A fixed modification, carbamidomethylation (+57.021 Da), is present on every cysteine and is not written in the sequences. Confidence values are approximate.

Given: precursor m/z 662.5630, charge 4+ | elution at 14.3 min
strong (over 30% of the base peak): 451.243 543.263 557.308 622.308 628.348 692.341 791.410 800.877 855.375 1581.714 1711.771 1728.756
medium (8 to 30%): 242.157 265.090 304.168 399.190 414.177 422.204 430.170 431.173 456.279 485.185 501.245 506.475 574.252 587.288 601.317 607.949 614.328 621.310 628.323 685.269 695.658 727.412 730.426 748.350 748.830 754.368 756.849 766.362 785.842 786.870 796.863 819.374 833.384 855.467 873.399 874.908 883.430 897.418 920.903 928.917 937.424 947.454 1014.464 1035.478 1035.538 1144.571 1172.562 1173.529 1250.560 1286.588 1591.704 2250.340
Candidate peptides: {"HYEIVFM[Oxidation]VHPDQSEQVAGM[Oxidation]IER": "90%"}
Molecular formula: C115H175N31O37S2
Monoisotopic mass: 2646.2207 Da
Precursor error: +0.8 ppm
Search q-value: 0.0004
Observed mass: 2646.223 Da
Order not fixed by the main ion series: H1-E3, V5-V8, P10-Q12, S13-E14, G18-R22
Fragment assignments: b3 at 430.17, b4 at 543.26, y5-CH4SO at 557.31, y5 at 621.31, y6 at 692.34, y7-CH4SO at 727.41, b12-NH3++ at 748.35, b12++ at 756.85, y7 at 791.41, y8-CH4SO at 855.47, y16-H2O++ at 920.90, b15++ at 928.92, b8 at 1035.48, b9 at 1172.56, b13-H2O at 1581.71, b14-NH3 at 1711.77, b14 at 1728.76

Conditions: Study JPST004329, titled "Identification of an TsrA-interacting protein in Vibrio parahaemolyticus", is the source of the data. TsrA-His6 immobilised on Ni-NTA beads and incubated with V. parahaemolyticus lysate; bound proteins separated by SDS-PAGE, Coomassie stained, ~17 kDa band excised for LC-MS/MS protein identification. Sample conditions: organism: Vibrio parahaemolyticus; strain: RIMD2210633. Digestion enzyme: trypsin.